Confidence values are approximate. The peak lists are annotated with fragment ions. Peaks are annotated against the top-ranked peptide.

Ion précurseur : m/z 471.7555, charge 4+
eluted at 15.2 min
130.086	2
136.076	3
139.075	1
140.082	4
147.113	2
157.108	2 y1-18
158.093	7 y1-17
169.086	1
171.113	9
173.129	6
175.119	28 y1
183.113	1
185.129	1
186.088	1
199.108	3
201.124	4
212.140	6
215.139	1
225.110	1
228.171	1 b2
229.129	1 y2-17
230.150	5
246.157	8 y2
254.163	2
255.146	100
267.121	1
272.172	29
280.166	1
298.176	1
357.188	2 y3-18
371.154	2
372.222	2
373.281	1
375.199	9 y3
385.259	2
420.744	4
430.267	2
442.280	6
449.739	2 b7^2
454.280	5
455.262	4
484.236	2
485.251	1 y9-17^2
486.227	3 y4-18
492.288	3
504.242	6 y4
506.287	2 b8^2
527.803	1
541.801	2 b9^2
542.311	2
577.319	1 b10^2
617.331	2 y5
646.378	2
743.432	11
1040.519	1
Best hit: VKQEREQLAANLEEAR
Certainty: 0.99
PTMs: none; Precursor error: +3.6 ppm; Matched intensity: 25%; Backbone bonds with an ion: 10 of 15; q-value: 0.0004; From protein: OmpA-like domain-containing protein (NITMOv2_2507, A0A0K2GD97); Location: 311-326; Organism: Nitrospira moscoviensis; Precursor neutral mass: 1882.993 Da; Order not shown by the fragments: V1-K2, Q3-Q7

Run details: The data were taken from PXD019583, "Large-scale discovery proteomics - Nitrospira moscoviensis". Sample source (organism): Nitrospira moscoviensis. Conditions of this sample: strain: M-1; genome: NZ_CP011801.1; material: cells; medium: NOB mineral salts medium with nitrite; setting: membrane bioreactor, steady state; extract: membrane protein fraction (DDM solubilised). Digested with trypsin. Acquisition instrument: Q Exactive.